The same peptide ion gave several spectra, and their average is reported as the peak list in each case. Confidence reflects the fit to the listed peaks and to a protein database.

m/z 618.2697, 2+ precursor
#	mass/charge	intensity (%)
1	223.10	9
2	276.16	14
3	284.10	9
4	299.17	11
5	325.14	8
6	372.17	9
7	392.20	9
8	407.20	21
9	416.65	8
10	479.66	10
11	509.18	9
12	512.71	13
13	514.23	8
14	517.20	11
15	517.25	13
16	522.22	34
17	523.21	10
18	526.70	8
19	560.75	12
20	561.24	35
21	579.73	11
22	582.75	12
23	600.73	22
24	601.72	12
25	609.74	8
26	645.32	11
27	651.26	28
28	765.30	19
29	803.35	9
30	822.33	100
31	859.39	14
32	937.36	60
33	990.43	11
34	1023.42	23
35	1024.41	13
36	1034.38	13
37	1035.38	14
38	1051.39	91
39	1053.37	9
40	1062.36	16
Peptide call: ALNDGNEDMTR
Estimated confidence: confident
Close rivals: n/a
Residues the ladder does not order: T10-R11
Fragment annotation:
822.33	y(7)
1051.39	y(9)
937.36	y(8)
522.22	y(4)
651.26	y(5)
407.20	y(3)
765.30	y(6)
276.16	y(2)
1035.38	y(9)-NH3 isotope
1034.38	y(9)-NH3
582.75	y(10)++
517.20	y(9)-H2O++
299.17	b(3)
609.74	p-NH3++

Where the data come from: In terms of species, the sample is from Zea mays. Fragmentation = CID.